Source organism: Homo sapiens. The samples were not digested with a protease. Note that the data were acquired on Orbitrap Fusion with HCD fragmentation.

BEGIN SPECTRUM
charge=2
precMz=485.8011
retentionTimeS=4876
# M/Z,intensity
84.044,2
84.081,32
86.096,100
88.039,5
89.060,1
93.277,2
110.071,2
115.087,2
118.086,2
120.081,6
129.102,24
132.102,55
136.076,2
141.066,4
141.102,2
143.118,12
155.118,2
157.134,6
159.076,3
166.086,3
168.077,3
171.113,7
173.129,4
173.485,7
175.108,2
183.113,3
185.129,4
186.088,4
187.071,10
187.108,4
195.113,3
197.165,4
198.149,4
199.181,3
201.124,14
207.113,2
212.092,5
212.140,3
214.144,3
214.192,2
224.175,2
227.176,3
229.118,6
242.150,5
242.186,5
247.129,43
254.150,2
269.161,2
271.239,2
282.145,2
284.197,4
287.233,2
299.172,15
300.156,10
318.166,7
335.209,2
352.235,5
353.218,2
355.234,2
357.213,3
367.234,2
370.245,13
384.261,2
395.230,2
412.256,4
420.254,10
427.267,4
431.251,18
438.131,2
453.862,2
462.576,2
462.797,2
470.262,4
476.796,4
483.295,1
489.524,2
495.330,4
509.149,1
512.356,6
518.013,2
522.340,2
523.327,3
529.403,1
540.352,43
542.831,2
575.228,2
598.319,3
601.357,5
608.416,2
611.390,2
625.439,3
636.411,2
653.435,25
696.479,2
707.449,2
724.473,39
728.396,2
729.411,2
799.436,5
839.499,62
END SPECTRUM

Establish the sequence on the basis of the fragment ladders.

For precursor m/z 485.8011 and charge 2+: neutral mass 969.588 Da.

The y series is read from the C-terminus and starts from water plus a proton (19.018):
y1 132.102: +113.084 = L/I
y2 247.129: +115.027 = D
y3 318.166: +71.037 = A
y4 431.251: +113.085 = L/I
y6 601.357: +170.106 = possibly A + V, or G + L/I (order not shown)
y7 729.411: +128.054 = Q
Difference between MH+ and the last y ion: 241.18 = possibly K + L/I (order not shown)

b series, N-terminal end first, starting from the mass of a proton (1.007):
b2 242.186: +241.179 = possibly K + L/I (order not shown)
b3 370.245: +128.059 = Q
b4 427.267: +57.022 = G
b5 540.352: +113.085 = L/I
b6 653.435: +113.083 = L/I
b7 724.473: +71.038 = A
b8 839.499: +115.026 = D
What remains between the final b ion and the whole peptide (MH+, less water)? 113.09 = L/I

So far the sequence reads [241.179 Da]QGLLADL, with masses in place of the unread parts. Leu and Ile weigh the same, so both are written L.

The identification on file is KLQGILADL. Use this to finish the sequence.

241.179 = KL (calculated 241.179)
Its calculated mass is 969.586 Da, and the precursor gives 969.588.

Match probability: 0.99
Peaks accounted for:
| m/z | ion |
|---|---|
| 86.10 | L/I immonium |
| 839.50 | b8 |
| 132.10 | y1 |
| 247.13 | y2 |
| 540.35 | b5 |
| 724.47 | b7 |
| 84.08 | K-17 immonium |
| 653.44 | b6 |
| 431.25 | y4 |
| 299.17 | int LQG |
| 370.25 | b3 |
| 143.12 | int GI-28 |
| 187.07 | int AD |
| 420.25 | b8^2+ |
| 300.16 | y3-18 |
| 318.17 | y3 |
| 171.11 | int GI |
| 229.12 | y2-18 |
| 512.36 | a5 |
| 157.13 | int LA-28 |
| 242.15 | int LQ |
| 352.24 | b3-18 |
| 88.04 | D immonium |
| 242.19 | b2 |
| 601.36 | y6 |
| 185.13 | int LA |
| 412.26 | int LQGI |
| 476.80 | parent-18^2+ |
| 186.09 | int QG |
| 284.20 | int GIL |
| 427.27 | b4 |
| 199.18 | int IL-28 |
| 625.44 | a6 |
| 227.18 | int IL |
| 523.33 | b5-17 |
| 159.08 | int AD-28 |
| 353.22 | b3-17 |
| 696.48 | a7 |
| 729.41 | y7 |
| 84.04 | Q-17 immonium |
| 355.23 | int GILA |
| 636.41 | b6-17 |
| 707.45 | b7-17 |
| 214.19 | a2 |
| 224.18 | b2-18 |
| 522.34 | b5-18 |